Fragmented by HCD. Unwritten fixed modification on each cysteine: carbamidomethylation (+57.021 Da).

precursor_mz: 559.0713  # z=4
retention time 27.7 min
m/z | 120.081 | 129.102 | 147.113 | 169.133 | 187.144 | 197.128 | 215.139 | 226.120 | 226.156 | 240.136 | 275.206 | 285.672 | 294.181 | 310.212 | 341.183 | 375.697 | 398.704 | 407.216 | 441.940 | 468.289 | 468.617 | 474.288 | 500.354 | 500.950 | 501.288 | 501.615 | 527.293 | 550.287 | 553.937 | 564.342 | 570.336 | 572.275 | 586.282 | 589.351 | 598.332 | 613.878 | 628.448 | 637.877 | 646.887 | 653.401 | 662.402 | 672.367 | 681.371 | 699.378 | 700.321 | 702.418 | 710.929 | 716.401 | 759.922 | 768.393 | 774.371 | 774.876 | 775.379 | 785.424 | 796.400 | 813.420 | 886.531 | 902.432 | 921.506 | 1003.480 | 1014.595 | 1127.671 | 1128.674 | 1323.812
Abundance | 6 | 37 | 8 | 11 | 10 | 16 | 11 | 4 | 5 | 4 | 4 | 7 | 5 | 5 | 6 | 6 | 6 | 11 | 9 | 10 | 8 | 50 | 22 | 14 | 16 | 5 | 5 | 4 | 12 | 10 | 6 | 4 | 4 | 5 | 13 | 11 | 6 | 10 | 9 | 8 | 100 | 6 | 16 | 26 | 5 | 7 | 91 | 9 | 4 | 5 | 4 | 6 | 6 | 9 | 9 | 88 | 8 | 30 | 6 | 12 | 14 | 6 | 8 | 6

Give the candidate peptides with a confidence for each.
LQREATNPPVIQEEKPKKK [99%]

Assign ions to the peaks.
147.113 -> y1, 275.206 -> y2, 500.354 -> y4, 628.448 -> y5, 886.531 -> y7, 1014.595 -> y8, 1127.671 -> y9, 564.342 -> y9²⁺, 613.878 -> y10²⁺, 1323.812 -> y11, 662.402 -> y11²⁺, 441.940 -> y11³⁺, 710.929 -> y12²⁺, 474.288 -> y12³⁺, 527.293 -> b4, 598.332 -> b5, 699.378 -> b6, 813.420 -> b7, 407.216 -> b7²⁺, 129.102 -> y1-H2O, 653.401 -> y11-H2O²⁺, 702.418 -> y12-NH3²⁺, 681.371 -> b6-H2O, 341.183 -> b6-H2O²⁺, 796.400 -> b7-NH3, 398.704 -> b7-NH3²⁺, 570.336 -> a5, 785.424 -> a7, 169.133 -> PV-CO internal, 197.128 -> PV internal, 226.156 -> KP internal, 294.181 -> PPV internal, 310.212 -> PVI internal, 1128.674 -> y9+i

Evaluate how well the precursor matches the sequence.
The error is -1.3 ppm relative to the theoretical m/z of 559.0720.